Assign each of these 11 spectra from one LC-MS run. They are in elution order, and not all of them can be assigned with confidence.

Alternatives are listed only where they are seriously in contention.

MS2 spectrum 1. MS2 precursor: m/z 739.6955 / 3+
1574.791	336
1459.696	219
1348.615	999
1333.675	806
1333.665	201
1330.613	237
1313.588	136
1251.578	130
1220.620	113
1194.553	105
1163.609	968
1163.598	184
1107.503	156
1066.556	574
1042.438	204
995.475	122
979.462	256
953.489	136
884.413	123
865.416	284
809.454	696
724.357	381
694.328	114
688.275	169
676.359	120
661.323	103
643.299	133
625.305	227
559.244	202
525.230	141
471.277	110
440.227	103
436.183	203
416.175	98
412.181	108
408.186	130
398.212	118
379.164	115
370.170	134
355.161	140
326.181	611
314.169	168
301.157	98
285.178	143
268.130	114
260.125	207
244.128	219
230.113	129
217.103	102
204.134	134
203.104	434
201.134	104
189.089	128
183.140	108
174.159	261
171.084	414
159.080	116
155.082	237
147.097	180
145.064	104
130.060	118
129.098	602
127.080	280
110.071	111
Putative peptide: GETGAVGAP(+15.99)GAP(+15.99)GPP(+15.99)GSP(+15.99)GPAGPIGK 35%
Assigned peaks: 204.134: y_2, 230.113: int(TGA), 260.125: a_3, 268.130: int(P(+15.99)GP), 355.161: int(P(+15.99)GAP(+15.99)), 412.181: int(P(+15.99)GAP(+15.99)G), 416.175: b_5, 440.227: y_10-NH3++, 525.230: int(P(+15.99)GPP(+15.99)GS), 643.299: b_8, 809.454: y_9, 884.413: b_11, 979.462: b_12-H2O, 1066.556: y_12, 1163.609: y_13, 1220.620: y_14, 1333.675: y_15, 1574.791: y_18

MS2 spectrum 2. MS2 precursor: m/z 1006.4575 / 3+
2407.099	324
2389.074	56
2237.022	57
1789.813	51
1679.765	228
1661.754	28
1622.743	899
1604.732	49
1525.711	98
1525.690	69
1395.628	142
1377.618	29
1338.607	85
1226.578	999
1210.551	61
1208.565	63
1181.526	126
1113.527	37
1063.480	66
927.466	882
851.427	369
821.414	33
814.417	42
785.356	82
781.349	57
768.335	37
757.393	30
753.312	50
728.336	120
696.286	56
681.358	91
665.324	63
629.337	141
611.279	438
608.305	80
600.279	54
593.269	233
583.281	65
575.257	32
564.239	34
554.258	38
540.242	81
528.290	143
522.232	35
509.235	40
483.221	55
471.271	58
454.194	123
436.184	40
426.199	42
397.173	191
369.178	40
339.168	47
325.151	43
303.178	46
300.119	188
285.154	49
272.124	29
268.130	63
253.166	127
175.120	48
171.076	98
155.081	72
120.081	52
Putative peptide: GPP(+15.99)GASGAP(+15.99)GPQGFQGPP(+15.99)GEP(+15.99)GEP(+15.99)GQTGPAGAR 70%
Assigned peaks: 120.081: imm. F, 155.081: b_2, 171.076: int(P(+15.99)G), 175.120: y_1, 268.130: b_3, 300.119: int(P(+15.99)GE), 303.178: y_3, 325.151: b_4, 339.168: int(PP(+15.99)GA), 397.173: int(PP(+15.99)GE), 426.199: int(PP(+15.99)GAS), 471.271: y_5, 483.221: b_6, 522.232: b_7-H2O, 528.290: y_6, 540.242: b_7, 554.258: int(P(+15.99)GQTGP), 583.281: a_8, 593.269: b_8-H2O, 600.279: int(P(+15.99)GPQGF), 611.279: b_8, 629.337: y_7, 757.393: y_8, 781.349: b_10, 814.417: y_9, 927.466: y_10, 1063.480: b_13, 1113.527: y_12, 1208.565: y_13-H2O, 1210.551: b_14, 1226.578: y_13, 1338.607: b_15, 1377.618: b_16-H2O, 1395.628: b_16, 1525.690: y_16, 1604.732: y_17-H2O, 1622.743: y_17, 1661.754: y_18-H2O, 1679.765: y_18, 1789.813: y_19-H2O, 2237.022: y_23, 2407.099: y_25

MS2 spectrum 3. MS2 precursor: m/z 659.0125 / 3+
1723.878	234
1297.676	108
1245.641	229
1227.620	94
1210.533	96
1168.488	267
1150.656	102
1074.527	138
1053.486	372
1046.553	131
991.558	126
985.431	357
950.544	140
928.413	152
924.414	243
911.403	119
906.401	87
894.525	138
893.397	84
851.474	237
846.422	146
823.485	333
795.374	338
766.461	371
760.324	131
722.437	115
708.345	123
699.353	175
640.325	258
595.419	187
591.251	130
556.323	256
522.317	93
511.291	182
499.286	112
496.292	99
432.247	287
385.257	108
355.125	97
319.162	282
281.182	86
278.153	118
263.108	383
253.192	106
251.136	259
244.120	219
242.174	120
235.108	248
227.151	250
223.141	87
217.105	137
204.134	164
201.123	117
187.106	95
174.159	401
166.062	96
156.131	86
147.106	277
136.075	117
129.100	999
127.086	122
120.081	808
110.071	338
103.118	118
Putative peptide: LHSYEGHSLVETVHPIR via the M+1 peak 95%
Modifications: none
Intensity explained: 13%
Assigned peaks: 110.071: imm. H, 136.075: imm. Y, 385.257: y_3, 522.317: y_4, 722.437: y_6, 851.474: y_7, 893.397: b_8-H2O, 911.403: b_8, 950.544: y_8, 1150.656: y_10, 1723.878: y_15

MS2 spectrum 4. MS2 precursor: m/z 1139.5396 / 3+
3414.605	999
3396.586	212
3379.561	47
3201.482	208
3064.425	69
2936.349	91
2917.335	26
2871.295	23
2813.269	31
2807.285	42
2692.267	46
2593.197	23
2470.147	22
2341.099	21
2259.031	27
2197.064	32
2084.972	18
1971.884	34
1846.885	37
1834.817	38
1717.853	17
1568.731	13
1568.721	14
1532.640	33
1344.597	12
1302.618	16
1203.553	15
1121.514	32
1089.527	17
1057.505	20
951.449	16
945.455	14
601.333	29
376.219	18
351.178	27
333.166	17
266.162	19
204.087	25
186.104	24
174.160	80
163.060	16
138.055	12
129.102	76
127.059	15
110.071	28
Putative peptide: NVHKEDVEHELLHHEHEVEESEQGPAGATK via the M+2 peak 99%
Modifications: none
Intensity explained: 73%
Assigned peaks: 110.071: imm. H, 129.102: y_1-H2O, 333.166: b_3-H2O, 351.178: b_3, 376.219: y_4, 601.333: y_7, 951.449: b_8, 1203.553: y_12, 1302.618: y_13, 1568.721: y_15, 1717.853: b_14, 1834.817: y_17, 1846.885: b_15, 1971.884: y_18, 2084.972: y_19, 2341.099: b_19, 2470.147: b_20, 2593.197: y_23, 2692.267: y_24, 2807.285: y_25, 2871.295: b_24, 2936.349: y_26, 3064.425: y_27, 3201.482: y_28, 3414.605: parent

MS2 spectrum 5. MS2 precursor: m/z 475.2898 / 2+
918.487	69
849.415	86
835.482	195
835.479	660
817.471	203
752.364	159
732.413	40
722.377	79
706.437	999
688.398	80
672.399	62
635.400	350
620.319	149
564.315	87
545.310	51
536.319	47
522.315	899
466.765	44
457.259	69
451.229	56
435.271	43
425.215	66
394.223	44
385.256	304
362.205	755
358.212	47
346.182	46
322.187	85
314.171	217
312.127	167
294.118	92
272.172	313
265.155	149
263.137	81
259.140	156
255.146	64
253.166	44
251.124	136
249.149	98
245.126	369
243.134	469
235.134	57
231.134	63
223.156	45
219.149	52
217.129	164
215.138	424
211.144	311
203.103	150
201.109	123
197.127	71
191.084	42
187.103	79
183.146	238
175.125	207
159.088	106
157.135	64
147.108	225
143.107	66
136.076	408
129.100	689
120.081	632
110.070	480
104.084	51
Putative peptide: IEALHLPR via the M+1 peak 90%
Modifications: none
Intensity explained: 47%
Assigned peaks: 110.070: imm. H, 211.144: int(LP), 215.138: a_2, 243.134: b_2, 255.146: y_2-NH3, 272.172: y_2, 314.171: b_3, 322.187: int(ALH), 385.256: y_3, 435.271: int(ALHL), 451.229: int(EALH), 522.315: y_4, 536.319: a_5, 564.315: b_5, 635.400: y_5, 706.437: y_6, 817.471: y_7-H2O, 835.479: y_7

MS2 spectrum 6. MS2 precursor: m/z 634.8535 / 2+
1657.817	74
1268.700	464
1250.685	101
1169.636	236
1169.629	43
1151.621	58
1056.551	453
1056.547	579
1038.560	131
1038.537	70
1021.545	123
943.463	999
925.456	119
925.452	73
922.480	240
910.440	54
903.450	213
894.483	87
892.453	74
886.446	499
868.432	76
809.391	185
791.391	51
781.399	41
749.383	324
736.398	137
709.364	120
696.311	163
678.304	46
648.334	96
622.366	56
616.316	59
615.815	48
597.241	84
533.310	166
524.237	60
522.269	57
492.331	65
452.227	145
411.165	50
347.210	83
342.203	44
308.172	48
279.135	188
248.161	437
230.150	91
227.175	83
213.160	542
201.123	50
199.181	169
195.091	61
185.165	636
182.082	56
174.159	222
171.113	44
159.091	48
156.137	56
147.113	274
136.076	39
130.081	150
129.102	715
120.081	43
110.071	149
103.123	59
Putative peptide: VLLGHTDWVTK 99%
Modifications: none
Intensity explained: 67%
Assigned peaks: 110.071: imm. H, 129.102: y_1-H2O, 147.113: y_1, 159.091: imm. W, 171.113: int(LG), 185.165: a_2, 199.181: int(LL-CO), 201.123: int(VT), 213.160: b_2, 227.175: int(LL), 230.150: y_2-H2O, 248.161: y_2, 308.172: int(LGH), 411.165: int(GHTD), 533.310: y_4, 648.334: y_5, 736.398: b_7, 749.383: y_6, 868.432: y_7-H2O, 886.446: y_7, 894.483: a_8, 922.480: b_8, 925.452: y_8-H2O, 943.463: y_8, 1021.545: b_9, 1038.537: y_9-H2O, 1056.547: y_9, 1151.621: y_10-H2O, 1169.629: y_10, 1268.700: parent

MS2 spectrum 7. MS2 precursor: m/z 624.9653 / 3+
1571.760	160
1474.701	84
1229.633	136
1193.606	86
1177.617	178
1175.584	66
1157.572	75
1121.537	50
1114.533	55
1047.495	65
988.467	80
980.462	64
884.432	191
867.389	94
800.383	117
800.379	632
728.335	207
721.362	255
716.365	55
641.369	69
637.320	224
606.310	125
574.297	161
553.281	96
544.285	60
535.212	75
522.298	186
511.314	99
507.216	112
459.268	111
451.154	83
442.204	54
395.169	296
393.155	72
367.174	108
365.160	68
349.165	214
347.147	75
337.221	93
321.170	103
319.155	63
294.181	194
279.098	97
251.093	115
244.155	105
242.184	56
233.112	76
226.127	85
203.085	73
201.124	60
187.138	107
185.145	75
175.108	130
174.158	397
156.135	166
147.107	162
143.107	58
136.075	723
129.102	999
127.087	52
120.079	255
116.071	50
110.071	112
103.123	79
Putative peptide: YVHQEAPYYFDNGIR via the M+1 peak 90%
Modifications: none
Intensity explained: 27%
Assigned peaks: 110.071: imm. H, 120.079: imm. F, 136.075: imm. Y, 395.169: int(HQE), 459.268: y_4, 574.297: y_5, 721.362: y_6, 728.335: b_6, 867.389: y_7-NH3, 884.432: y_7, 988.467: b_8, 1047.495: y_8

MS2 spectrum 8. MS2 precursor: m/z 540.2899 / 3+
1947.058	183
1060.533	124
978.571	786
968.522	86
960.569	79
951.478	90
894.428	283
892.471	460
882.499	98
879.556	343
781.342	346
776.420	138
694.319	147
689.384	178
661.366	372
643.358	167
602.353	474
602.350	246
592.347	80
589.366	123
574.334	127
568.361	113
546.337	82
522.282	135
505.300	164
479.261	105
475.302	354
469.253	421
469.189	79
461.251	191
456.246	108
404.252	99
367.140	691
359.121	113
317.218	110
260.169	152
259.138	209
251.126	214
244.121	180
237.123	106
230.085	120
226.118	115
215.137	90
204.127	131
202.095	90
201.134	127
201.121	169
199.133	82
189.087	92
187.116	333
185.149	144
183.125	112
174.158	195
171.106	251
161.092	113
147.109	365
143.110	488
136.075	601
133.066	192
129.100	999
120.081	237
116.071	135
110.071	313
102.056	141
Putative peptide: EVLHLSYSSPTSGIK via the M+1 peak 99%
Modifications: none
Intensity explained: 22%
Assigned peaks: 102.056: a_1, 110.071: imm. H, 136.075: imm. Y, 201.121: a_2, 317.218: y_3, 404.252: y_4, 456.246: int(PTSGI), 461.251: b_4-H2O, 479.261: b_4, 505.300: y_5, 574.334: b_5-H2O, 592.347: b_5, 602.350: y_6, 661.366: b_6-H2O, 689.384: y_7, 776.420: y_8

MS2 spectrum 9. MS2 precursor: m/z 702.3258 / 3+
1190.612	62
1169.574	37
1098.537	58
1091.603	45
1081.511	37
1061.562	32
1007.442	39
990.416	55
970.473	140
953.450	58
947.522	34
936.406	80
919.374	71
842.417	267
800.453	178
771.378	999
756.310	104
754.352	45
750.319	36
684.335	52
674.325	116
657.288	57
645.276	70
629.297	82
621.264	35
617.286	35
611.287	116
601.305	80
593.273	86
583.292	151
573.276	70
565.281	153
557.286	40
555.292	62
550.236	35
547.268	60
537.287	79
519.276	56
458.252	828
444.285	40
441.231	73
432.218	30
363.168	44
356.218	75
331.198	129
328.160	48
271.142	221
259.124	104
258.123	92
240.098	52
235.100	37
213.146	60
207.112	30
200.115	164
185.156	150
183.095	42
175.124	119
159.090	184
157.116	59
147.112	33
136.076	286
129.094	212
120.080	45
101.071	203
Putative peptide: WASNWQYAQQAPTDPWR 99%
Modifications: none
Intensity explained: 57%
Assigned peaks: 101.071: imm. Q, 136.076: imm. Y, 159.090: imm. W, 258.123: b_2, 328.160: int(AQQ), 363.168: int(QYA), 441.231: y_3-NH3, 458.252: y_3, 573.276: y_4, 617.286: a_5, 645.276: b_5, 657.288: y_5-NH3, 674.325: y_5, 754.352: y_6-NH3, 756.310: b_6-NH3, 771.378: y_6, 842.417: y_7, 919.374: b_7-NH3, 936.406: b_7, 953.450: y_8-NH3, 970.473: y_8, 990.416: b_8-NH3, 1007.442: b_8, 1081.511: y_9-NH3, 1098.537: y_9, 1169.574: y_10

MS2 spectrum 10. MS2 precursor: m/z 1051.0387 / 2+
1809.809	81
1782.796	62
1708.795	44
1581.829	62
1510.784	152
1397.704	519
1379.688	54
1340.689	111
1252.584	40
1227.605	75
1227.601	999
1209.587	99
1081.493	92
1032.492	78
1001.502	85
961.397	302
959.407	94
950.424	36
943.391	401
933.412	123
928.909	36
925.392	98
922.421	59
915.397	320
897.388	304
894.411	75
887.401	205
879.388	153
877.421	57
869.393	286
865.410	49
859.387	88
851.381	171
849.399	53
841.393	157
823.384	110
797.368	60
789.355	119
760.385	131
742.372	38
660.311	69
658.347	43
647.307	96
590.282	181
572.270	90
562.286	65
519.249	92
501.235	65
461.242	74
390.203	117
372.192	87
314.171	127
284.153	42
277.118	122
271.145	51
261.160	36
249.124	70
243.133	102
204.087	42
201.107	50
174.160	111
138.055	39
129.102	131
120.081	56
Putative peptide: EFLEAIGLPELVENDFHK via the M+1 peak 99%
Modifications: none
Intensity explained: 48%
Assigned peaks: 120.081: imm. F, 129.102: y_1-H2O, 243.133: int(LE), 249.124: a_2, 261.160: int(FL), 277.118: b_2, 314.171: int(LEA), 372.192: b_3-H2O, 390.203: b_3, 461.242: int(FLEA), 501.235: b_4-H2O, 519.249: b_4, 562.286: a_5, 572.270: b_5-H2O, 590.282: b_5, 660.311: y_5, 742.372: b_7-H2O, 760.385: b_7, 789.355: y_6, 1001.502: y_8, 1209.587: y_10-H2O, 1227.601: y_10, 1340.689: y_11, 1379.688: y_12-H2O, 1397.704: y_12, 1510.784: y_13, 1581.829: y_14

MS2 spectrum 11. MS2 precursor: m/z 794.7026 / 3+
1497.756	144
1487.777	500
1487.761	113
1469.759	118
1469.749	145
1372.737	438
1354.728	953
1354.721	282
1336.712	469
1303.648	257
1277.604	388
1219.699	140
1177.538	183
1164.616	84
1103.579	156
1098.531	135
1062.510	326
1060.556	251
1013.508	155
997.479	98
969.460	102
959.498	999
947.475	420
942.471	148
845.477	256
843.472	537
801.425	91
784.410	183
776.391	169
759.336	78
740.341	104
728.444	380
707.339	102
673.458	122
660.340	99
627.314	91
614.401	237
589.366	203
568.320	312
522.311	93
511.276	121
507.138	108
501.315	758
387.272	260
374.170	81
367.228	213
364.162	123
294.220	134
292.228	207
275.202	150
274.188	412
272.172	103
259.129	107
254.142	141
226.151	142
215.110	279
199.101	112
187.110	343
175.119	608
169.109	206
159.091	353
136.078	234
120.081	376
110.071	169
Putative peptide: M(+15.99)DDEVPEFVGWIYFDLHPR via the M+1 peak 85%; alternatively MDDEVP(+15.99)EFVGWIYFDLHPR via the M+1 peak 5%
Too few site-determining ions to place the modification firmly.
Modifications: oxidation on M1
Intensity explained: 20%
Assigned peaks, assuming the first: 110.071: imm. H, 120.081: imm. F, 136.078: imm. Y, 159.091: imm. W, 175.119: y_1, 272.172: y_2, 507.138: b_4, 522.311: y_4, 784.410: y_6, 947.475: y_7, 1060.556: y_8, 1303.648: y_10

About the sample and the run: enzyme=trypsin.